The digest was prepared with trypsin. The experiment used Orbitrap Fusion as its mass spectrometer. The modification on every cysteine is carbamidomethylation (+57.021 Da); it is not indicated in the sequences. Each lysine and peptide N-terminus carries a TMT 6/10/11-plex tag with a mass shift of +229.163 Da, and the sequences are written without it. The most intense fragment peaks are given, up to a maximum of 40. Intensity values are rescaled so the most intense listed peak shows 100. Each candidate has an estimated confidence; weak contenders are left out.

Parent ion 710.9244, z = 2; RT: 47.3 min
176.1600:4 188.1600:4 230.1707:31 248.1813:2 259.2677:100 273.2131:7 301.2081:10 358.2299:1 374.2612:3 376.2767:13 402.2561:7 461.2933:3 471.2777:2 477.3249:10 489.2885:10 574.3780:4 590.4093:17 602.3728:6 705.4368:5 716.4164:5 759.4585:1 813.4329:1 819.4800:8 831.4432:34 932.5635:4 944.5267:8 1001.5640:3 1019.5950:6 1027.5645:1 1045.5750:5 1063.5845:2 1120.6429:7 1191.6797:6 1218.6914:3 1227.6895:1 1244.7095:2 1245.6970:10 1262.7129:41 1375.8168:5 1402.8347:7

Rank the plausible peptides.
ATSLNDLTK
Estimated probability: 0.99

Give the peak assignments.
mz,ion
376.28,y1
477.32,y2
590.41,y3
705.44,y4
819.48,y5
932.56,y6
1019.60,y7
1120.64,y8
301.21,b1
402.26,b2
489.29,b3
602.37,b4
716.42,b5
831.44,b6
944.53,b7
1045.58,b8
471.28,b3-H2O
813.43,b6-H2O
1027.56,b8-H2O
273.21,a1
374.26,a2
461.29,a3
574.38,a4
230.17,tag ion

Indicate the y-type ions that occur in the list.
y1, y2, y3, y4, y5, y6, y7 and y8.